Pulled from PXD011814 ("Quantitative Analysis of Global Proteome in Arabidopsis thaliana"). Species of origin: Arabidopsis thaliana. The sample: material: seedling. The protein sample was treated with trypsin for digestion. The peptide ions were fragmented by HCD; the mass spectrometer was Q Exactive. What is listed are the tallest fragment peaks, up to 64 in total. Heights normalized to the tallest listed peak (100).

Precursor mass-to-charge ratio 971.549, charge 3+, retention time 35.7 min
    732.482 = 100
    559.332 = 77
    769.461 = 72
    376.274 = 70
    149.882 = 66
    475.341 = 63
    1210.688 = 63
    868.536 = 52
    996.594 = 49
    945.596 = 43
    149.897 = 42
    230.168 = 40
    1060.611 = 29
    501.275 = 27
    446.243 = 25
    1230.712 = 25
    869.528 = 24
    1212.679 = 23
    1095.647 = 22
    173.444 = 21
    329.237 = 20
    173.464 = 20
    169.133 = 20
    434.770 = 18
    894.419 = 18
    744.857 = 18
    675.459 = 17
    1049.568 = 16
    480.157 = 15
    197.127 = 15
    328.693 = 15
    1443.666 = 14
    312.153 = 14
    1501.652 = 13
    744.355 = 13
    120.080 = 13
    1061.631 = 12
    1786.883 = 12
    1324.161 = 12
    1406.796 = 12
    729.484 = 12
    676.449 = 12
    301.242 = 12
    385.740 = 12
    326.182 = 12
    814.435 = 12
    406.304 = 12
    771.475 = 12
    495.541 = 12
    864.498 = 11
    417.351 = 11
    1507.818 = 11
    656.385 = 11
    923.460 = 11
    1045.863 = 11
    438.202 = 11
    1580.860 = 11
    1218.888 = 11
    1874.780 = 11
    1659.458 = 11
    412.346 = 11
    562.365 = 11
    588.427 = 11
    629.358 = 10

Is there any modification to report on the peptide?
Yes. On the peptide: a TMT 6/10/11-plex tag on the N-terminus and a TMT 6/10/11-plex tag on K24.

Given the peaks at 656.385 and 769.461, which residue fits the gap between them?
That is a gap of 113.076, so it matches leucine or isoleucine (L/I) (residue mass 113.084).

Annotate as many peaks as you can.
120.080 F immonium, 169.133 int(PV-CO), 197.127 int(PV), 230.168 whole tag, 312.153 int(VDP), 376.274 y1, 446.243 b2, 475.341 y2, 559.332 b3, 588.427 y3, 656.385 b4, 675.459 y4, 732.482 y5, 769.461 b5, 868.536 b6, 945.596 y8, 996.594 b7, 1060.611 y9, 1095.647 b8, 1210.688 b9, 1230.712 y11, 1406.796 b11

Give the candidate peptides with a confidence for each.
[TMT6plex]-SEIPIVQVDPVFEGLDGGVGSLVK[TMT6plex]
P(correct): 99%

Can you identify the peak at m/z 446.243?
mz=446.243; ion=b2; description=the first 2 residues (SE), charge 1+